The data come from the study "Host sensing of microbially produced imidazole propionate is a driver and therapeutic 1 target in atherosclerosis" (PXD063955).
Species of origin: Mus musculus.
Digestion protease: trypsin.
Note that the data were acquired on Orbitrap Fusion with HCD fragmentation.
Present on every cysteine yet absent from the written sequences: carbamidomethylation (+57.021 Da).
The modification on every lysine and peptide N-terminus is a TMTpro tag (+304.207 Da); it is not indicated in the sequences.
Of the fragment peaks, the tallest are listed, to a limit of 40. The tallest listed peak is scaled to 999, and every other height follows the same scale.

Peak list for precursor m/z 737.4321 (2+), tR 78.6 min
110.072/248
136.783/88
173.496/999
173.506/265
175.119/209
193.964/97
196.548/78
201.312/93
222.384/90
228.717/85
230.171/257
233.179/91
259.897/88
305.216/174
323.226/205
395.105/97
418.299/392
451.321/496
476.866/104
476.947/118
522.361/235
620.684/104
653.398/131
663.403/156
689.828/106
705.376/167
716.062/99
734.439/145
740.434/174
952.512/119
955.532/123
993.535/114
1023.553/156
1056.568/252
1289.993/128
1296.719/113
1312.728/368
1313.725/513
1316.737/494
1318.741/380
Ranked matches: {"LTGSASMAK": "confident"}
Calculated monoisotopic mass: 1472.8518 Da
Mass error: -1.5 ppm
Share of listed intensity explained: 31%
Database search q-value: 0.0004
Taxon: Mus musculus
Measured neutral mass: 1472.850 Da
Annotation:
| m/z | ion |
|---|---|
| 451.321 | y1 |
| 522.361 | y2 |
| 653.398 | y3 |
| 740.434 | y4 |
| 955.532 | y7 |
| 1056.568 | y8 |
| 418.299 | b1 |
| 663.403 | b4 |
| 734.439 | b5 |
| 952.512 | b7 |
| 1023.553 | b8 |
| 305.216 | cleaved tag |